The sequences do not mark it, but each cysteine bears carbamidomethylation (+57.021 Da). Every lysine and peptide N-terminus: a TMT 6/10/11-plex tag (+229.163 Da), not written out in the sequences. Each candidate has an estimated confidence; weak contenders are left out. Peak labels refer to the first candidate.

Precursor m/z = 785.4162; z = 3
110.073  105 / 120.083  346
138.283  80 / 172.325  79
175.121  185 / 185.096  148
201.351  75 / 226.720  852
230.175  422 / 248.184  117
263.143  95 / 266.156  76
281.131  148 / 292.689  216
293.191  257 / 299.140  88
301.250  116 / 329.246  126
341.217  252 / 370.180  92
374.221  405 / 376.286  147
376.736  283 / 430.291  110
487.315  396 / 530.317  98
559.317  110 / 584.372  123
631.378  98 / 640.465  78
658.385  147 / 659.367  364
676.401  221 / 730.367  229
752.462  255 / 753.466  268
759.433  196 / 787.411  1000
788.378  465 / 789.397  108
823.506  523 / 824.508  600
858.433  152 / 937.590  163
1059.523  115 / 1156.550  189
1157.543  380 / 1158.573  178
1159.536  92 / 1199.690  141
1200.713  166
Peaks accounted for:
- y1, 175.121
- y4, 374.221
- y8, 730.367
- y10, 858.433
- y12, 1059.523
- y13, 1156.550
- b1, 329.246
- b2, 430.291
- b3, 487.315
- b4, 584.372
- b6, 752.462
- b7, 823.506
- a1, 301.250
- internal PPA, 266.156
- internal PSN-H2O, 281.131
- internal PSN, 299.140
- internal PSNA, 370.180
- F immonium, 120.083
- whole tag, 230.175
Suggested sequence: VTGPPAALFDPSNAGPSGDAGAR (0.99)
Mods: only the fixed ones | Molecular formula: C99[13C]4H161N28[15N]O34 | Calculated monoisotopic mass: 2353.1865 Da | Error: +17.1 ppm | Intensity explained: 35% | Backbone bonds with an ion: 12 of 22 | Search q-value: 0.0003 | Precursor neutral mass: 2353.227 Da | Order taken from the database: P5-A6, L8-D10, S12-N13, A14-G15, P16-D19, A20-A22

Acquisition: The sample was sourced from Arabidopsis thaliana. The protease used was trypsin. The peptide ions were fragmented by HCD; the mass spectrometer was Q Exactive.